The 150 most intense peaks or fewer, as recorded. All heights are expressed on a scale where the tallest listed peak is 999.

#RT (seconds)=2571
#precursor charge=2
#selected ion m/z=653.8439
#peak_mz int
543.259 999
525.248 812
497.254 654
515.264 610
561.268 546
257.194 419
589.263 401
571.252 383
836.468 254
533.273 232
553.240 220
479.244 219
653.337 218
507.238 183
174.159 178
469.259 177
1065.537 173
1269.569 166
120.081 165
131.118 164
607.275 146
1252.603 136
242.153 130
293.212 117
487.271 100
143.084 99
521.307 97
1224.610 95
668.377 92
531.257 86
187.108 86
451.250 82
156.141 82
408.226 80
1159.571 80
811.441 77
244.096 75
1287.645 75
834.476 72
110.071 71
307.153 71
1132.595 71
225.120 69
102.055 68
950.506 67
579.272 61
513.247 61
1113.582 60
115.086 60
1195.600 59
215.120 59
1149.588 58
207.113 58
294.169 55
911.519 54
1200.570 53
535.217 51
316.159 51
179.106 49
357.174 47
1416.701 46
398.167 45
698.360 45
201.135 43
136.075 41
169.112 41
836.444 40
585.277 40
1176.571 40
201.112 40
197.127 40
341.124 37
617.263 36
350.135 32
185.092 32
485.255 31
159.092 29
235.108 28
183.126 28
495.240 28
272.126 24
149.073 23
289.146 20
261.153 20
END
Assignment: LQDNPAFLNFK
Estimated confidence: good
Modifications: none
Molecular formula: C61H91N15O17
Theoretical neutral mass: 1305.6717 Da
Precursor error: +1.2 ppm
Explained intensity: 13%
Bond coverage: 6 of 10
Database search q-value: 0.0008
Explained peaks: 120.081 imm. F, 225.120 b2-NH3, 242.153 b2, 357.174 b3, 408.226 y3, 521.307 y4, 533.273 y9 2+, 668.377 y5, 836.468 y7, 950.506 y8, 1065.537 y9, 1176.571 y10-NH3

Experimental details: The digesting enzyme was trypsin.